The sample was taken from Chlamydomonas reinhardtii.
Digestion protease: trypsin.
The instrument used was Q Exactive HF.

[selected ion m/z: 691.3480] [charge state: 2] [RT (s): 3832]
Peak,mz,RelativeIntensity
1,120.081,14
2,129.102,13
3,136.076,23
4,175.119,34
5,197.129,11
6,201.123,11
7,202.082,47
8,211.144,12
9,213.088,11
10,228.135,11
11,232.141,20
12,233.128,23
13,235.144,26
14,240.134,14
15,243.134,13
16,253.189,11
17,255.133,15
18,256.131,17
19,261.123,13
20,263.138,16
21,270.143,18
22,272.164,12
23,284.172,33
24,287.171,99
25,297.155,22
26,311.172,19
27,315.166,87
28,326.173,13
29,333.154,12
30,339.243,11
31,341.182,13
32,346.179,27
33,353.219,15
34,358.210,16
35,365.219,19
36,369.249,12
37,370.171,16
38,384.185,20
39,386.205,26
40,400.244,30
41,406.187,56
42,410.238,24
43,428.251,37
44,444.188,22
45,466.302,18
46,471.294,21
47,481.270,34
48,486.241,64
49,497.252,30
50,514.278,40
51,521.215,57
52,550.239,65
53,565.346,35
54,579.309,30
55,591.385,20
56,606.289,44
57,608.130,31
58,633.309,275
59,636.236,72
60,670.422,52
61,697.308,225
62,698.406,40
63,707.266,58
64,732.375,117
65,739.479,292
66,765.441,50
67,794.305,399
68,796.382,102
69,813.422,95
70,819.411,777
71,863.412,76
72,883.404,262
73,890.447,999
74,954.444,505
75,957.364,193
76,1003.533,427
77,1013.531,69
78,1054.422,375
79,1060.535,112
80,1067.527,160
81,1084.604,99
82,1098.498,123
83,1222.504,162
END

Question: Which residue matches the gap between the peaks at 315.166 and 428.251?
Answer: With a residue mass of 113.084, leucine or isoleucine (L/I) matches the gap of 113.085.

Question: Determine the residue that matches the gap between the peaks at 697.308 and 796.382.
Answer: It works out to 99.074, which fits valine (V) (residue mass 99.068).

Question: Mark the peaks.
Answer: {"175.119": "y1", "232.141": "y2", "346.179": "y4", "550.239": "y6", "697.308": "y7", "796.382": "y8", "883.404": "y9", "954.444": "y10", "1067.527": "y11", "202.082": "b3", "315.166": "b4", "428.251": "b5", "486.241": "y6-CH4SO", "633.309": "y7-CH4SO", "732.375": "y8-CH4SO", "819.411": "y9-CH4SO", "890.447": "y10-CH4SO", "1003.533": "y11-CH4SO", "297.155": "b4-H2O", "410.238": "b5-H2O", "481.270": "b6-H2O", "287.171": "a4", "228.135": "internal GGL", "120.081": "F immonium"}

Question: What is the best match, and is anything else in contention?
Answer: SGGLLASVFGM[+15.9949]GGGR
Match confidence: near certain
Likely interfering peptide: VGLPVVSSIPAPYSADDC[+57.0215]AR (3+, m/z 692.01): y3 406.187, b5 466.302, y4 521.215, y5 636.236, y7 794.305, y9 1054.422